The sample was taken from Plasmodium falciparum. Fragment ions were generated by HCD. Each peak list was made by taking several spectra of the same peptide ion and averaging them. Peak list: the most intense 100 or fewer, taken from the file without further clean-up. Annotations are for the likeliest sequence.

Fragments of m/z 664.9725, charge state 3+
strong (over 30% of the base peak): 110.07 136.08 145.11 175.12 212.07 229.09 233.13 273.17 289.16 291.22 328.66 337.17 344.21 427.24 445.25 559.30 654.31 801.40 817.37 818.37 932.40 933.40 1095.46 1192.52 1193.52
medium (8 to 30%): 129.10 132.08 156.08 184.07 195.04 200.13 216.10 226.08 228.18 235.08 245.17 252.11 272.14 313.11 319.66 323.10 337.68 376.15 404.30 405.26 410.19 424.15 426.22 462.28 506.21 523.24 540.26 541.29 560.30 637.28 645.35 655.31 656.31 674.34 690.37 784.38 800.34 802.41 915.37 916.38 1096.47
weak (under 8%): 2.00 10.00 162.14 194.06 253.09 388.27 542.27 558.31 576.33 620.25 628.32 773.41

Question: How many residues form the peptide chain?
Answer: It has 15 residues.

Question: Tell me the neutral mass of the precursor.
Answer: 1991.896 Da [(m/z − 1.00728) × 3].

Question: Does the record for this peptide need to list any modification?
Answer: Affirmative: an iTRAQ 4-plex tag on the N-terminus.

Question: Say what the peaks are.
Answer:
  175.12 y1 +R
  289.16 y2 +N
  426.22 y3 +H
  540.26 y4 +N
  654.31 y5 +N
  817.37 y6 +Y
  932.40 y7 +D
  1095.46 y8 +Y
  1192.52 y9 +P
  273.17 b1 +[+144.1021]-Q
  344.21 b2 +A
  445.25 b3 +T
  559.30 b4 +N
  801.40 b6 +NQ
  272.14 y2-NH3
  523.24 y4-NH3
  637.28 y5-NH3
  800.34 y6-NH3
  915.37 y7-NH3
  427.24 b3-H2O
  542.27 b4-NH3
  656.31 b5-NH3
  784.38 b6-NH3
  245.17 a1
  773.41 a6
  216.10 internal TN
  229.09 internal NN
  252.11 internal NH
  376.15 internal PYD
  110.07 H immonium
  136.08 Y immonium
  145.11 tag ion
  560.30 b4 M+1
  655.31 y5 M+1
  802.41 b6 M+1
  818.37 y6 M+1
  916.38 y7-NH3 M+1
  933.40 y7 M+1
  1096.47 y8 M+1
  1193.52 y9 M+1

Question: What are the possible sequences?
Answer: [+144.1021]-QATNNQPYDYNNHNR - 0.99

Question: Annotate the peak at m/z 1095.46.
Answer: The annotation at m/z 1095.46 is y8, which stands for the last 8 residues (YDYNNHNR), charge 1+.

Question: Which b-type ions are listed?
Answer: b1, b2, b3, b4 and b6.

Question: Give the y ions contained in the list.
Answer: y1, y2, y3, y4, y5, y6, y7, y8 and y9.